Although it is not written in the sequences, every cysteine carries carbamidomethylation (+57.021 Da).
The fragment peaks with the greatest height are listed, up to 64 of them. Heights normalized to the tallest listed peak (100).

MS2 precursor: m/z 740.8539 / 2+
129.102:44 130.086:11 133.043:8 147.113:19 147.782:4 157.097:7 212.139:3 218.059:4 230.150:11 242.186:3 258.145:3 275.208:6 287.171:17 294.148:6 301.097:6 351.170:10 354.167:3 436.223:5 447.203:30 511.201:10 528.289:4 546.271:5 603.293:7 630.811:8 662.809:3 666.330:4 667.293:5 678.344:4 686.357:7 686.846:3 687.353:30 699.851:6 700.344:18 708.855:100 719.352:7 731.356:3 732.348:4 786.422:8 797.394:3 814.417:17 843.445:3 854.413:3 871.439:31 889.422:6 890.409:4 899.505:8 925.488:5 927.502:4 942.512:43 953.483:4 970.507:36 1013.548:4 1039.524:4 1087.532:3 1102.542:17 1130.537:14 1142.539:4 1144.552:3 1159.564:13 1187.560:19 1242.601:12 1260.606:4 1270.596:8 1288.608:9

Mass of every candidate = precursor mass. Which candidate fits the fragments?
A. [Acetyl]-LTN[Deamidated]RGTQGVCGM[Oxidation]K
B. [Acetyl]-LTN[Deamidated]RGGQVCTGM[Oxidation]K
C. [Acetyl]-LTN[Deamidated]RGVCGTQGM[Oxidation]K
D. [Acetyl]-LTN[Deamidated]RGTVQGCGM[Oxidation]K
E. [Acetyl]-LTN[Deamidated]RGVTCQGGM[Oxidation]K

Answer: A, [Acetyl]-LTN[Deamidated]RGTQGVCGM[Oxidation]K. Matches (b and y ions) = 13 for A, 6 for B, 6 for C, 9 for D and 6 for E.

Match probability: 0.90
Ions assigned: [(129.102, "y1-H2O"), (130.086, "y1-NH3"), (133.043, "imm(C(cam))"), (147.113, "y1"), (230.150, "y2-CH4SO"), (287.171, "y3-CH4SO"), (294.148, "y2"), (351.170, "y3"), (354.167, "b3-H2O"), (436.223, "b8^2+"), (447.203, "y4-CH4SO"), (511.201, "y4"), (528.289, "b4"), (546.271, "y10-H2O^2+"), (603.293, "y6-CH4SO"), (667.293, "y6"), (686.357, "b6"), (708.855, "parent-CH4SO^2+"), (731.356, "y7-CH4SO"), (732.348, "parent-NH3^2+"), (786.422, "a7"), (797.394, "b7-NH3"), (814.417, "b7"), (843.445, "a8"), (854.413, "b8-NH3"), (871.439, "b8"), (889.422, "y9-CH4SO"), (942.512, "a9"), (953.483, "b9-NH3"), (970.507, "b9"), (1102.542, "a10"), (1130.537, "b10"), (1159.564, "a11"), (1187.560, "b11"), (1270.596, "b12-CH4SO")]